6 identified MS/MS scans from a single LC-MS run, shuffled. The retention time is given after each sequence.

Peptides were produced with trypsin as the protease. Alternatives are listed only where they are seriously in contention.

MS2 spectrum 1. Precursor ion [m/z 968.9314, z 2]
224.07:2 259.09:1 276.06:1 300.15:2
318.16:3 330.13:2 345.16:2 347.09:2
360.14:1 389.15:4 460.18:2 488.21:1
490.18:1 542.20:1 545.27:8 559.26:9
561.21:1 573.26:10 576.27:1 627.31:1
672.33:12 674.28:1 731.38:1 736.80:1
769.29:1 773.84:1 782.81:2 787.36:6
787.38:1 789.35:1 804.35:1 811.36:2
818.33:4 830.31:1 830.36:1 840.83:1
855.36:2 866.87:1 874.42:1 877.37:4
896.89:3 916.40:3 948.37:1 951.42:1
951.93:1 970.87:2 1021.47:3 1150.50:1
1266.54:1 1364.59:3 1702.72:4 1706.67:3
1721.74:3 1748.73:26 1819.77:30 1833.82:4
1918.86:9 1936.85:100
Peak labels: 318.16 -> y3, 1021.47 -> y9, 1150.50 -> y10, 1364.59 -> y12, 345.16 -> b3, 460.18 -> b4, 573.26 -> b5, 672.33 -> b6, 787.36 -> b7, 916.40 -> b8, 1748.73 -> b15, 1819.77 -> b16, 300.15 -> y3-H2O, 674.28 -> y12-NH3++, 545.27 -> a5, 1936.85 -> precursor, 330.13 -> internal EEA, 360.14 -> internal TEE, 389.15 -> internal C[Carbamidomethyl]DL, 488.21 -> internal C[Carbamidomethyl]DLV
Ranking: {"IAC[Carbamidomethyl]DLVDEGMRTEEEAV": "99%"}
Eluted at 57.1 min

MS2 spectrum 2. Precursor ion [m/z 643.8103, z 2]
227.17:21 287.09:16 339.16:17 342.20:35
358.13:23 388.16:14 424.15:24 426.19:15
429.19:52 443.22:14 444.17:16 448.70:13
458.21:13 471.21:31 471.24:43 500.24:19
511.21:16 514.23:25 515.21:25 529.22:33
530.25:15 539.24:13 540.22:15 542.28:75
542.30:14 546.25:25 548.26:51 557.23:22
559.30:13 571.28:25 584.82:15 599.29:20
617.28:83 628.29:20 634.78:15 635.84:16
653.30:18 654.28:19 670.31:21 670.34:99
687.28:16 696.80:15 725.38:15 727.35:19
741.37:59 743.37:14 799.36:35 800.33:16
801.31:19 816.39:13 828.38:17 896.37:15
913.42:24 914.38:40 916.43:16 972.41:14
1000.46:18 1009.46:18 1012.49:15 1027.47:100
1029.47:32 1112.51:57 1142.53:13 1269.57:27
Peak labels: 546.25 -> y6, 617.28 -> y7, 816.39 -> y9, 227.17 -> b2, 342.20 -> b3, 471.24 -> b4, 542.28 -> b5, 670.34 -> b6, 741.37 -> b7, 913.42 -> b9, 1027.47 -> b10, 471.21 -> y5-H2O, 529.22 -> y6-NH3, 599.29 -> y7-H2O, 727.35 -> y8-H2O, 799.36 -> y9-NH3, 653.30 -> b6-NH3, 1009.46 -> b10-H2O, 287.09 -> internal GDN, 444.17 -> internal DEAQ
Ranking: {"LLDEAQAGDNIGA": "99%"}
Eluted at 38.5 min

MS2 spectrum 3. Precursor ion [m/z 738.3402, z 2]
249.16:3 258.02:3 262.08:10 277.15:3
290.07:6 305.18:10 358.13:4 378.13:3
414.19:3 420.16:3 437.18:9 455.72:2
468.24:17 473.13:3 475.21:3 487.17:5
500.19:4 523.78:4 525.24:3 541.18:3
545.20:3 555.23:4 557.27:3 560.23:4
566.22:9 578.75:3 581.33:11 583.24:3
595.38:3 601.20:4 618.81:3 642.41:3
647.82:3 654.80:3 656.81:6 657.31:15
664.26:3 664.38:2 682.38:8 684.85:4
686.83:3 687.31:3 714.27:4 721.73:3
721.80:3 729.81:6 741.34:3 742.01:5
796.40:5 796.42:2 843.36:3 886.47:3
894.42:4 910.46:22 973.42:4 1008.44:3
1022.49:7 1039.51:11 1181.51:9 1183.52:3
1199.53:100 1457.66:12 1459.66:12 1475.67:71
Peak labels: 305.18 -> y3, 468.24 -> y4, 581.33 -> y5, 682.38 -> y6, 796.42 -> y7, 910.46 -> y8, 455.72 -> y8++, 1039.51 -> y9, 1199.53 -> y10, 656.81 -> y11++, 277.15 -> b2, 437.18 -> b3, 566.22 -> b4, 1008.44 -> b8, 664.38 -> y6-H2O, 1022.49 -> y9-NH3, 1181.51 -> y10-H2O, 647.82 -> y11-H2O++, 249.16 -> a2, 1475.67 -> precursor, 358.13 -> internal ENN
Ranking: {"YIC[Carbamidomethyl]ENNTIYGTK": "99%"}
Eluted at 20.7 min

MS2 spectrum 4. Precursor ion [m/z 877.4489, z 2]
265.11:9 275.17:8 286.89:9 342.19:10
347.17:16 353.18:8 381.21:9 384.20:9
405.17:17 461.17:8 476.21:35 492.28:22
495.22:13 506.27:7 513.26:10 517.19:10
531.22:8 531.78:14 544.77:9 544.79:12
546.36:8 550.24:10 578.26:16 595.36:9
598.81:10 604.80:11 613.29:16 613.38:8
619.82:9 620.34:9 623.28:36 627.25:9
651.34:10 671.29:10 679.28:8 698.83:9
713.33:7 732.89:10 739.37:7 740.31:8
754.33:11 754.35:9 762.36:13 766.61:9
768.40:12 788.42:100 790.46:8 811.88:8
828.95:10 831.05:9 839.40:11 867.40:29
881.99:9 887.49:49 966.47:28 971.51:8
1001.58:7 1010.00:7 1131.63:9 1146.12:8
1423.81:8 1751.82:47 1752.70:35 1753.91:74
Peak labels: 492.28 -> y4, 620.34 -> y6, 788.42 -> y8, 887.49 -> y9, 1131.63 -> y11, 768.40 -> y14++, 347.17 -> b3, 476.21 -> b4, 623.28 -> b5, 867.40 -> b7, 966.47 -> b8, 405.17 -> internal FQE
Ranking: {"AFQEFMIVPAGAPTFK": "99%"}
Eluted at 75.2 min

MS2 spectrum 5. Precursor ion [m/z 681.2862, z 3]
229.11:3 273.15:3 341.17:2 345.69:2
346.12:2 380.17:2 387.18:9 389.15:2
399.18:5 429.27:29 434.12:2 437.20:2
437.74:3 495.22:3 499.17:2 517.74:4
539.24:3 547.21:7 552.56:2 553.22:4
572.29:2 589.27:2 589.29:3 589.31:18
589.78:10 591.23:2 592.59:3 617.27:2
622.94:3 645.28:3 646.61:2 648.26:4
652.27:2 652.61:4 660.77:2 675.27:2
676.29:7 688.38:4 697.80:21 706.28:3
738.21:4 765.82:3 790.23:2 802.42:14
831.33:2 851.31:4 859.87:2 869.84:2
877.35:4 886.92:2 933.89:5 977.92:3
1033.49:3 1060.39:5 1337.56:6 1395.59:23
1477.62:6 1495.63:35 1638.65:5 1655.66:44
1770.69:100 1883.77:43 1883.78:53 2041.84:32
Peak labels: 429.27 -> y4, 589.31 -> y5, 688.38 -> y6, 802.42 -> y7, 1033.49 -> y9, 589.27 -> y11++, 1337.56 -> y12, 697.80 -> y13++, 1495.63 -> y14, 1655.66 -> y15, 1770.69 -> y16, 1883.78 -> y17, 977.92 -> y18++, 652.27 -> y18+++, 387.18 -> b4, 547.21 -> b5, 648.26 -> b6, 572.29 -> y5-NH3, 660.77 -> y12-NH3++, 1477.62 -> y14-H2O, 1638.65 -> y15-NH3, 877.35 -> y16-NH3++, 933.89 -> y17-NH3++, 675.27 -> precursor-H2O+++, 2041.84 -> precursor, 389.15 -> internal LDC[Carbamidomethyl], 652.61 -> y18+++ iso1
Ranking: {"SALDC[Carbamidomethyl]TGC[Carbamidomethyl]GSC[Carbamidomethyl]ANVC[Carbamidomethyl]PGKK": "99%"}
Eluted at 12.2 min

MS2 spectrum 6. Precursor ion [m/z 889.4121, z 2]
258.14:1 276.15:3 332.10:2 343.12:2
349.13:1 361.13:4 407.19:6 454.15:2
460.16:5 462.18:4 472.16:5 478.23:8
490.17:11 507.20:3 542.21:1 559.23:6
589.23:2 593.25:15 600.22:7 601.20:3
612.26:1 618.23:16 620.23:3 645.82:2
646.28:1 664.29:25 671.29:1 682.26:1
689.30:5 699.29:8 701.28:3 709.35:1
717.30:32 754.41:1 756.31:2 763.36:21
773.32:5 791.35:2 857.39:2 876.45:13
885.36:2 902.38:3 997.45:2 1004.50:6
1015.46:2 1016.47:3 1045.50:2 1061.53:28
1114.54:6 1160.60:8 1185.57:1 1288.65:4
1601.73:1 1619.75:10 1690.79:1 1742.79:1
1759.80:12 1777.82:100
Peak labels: 276.15 -> y2, 407.19 -> y3, 478.23 -> y4, 593.25 -> y5, 664.29 -> y6, 763.36 -> y7, 876.45 -> y8, 1004.50 -> y9, 1061.53 -> y10, 1160.60 -> y11, 1288.65 -> y12, 709.35 -> y13++, 1619.75 -> y15, 1690.79 -> y16, 361.13 -> b4, 490.17 -> b5, 618.23 -> b6, 717.30 -> b7, 902.38 -> b9, 1015.46 -> b10, 1114.54 -> b11, 1185.57 -> b12, 258.14 -> y2-H2O, 646.28 -> y6-H2O, 1601.73 -> y15-H2O, 343.12 -> b4-H2O, 472.16 -> b5-H2O, 600.22 -> b6-H2O, 601.20 -> b6-NH3, 699.29 -> b7-H2O, 756.31 -> b8-H2O, 885.36 -> b9-NH3, 997.45 -> b10-H2O, 462.18 -> a5, 689.30 -> a7, 1777.82 -> precursor, 1016.47 -> b10 iso1
Ranking: {"SASDEQVGQLVADAMEK": "99%"}
Eluted at 58.0 min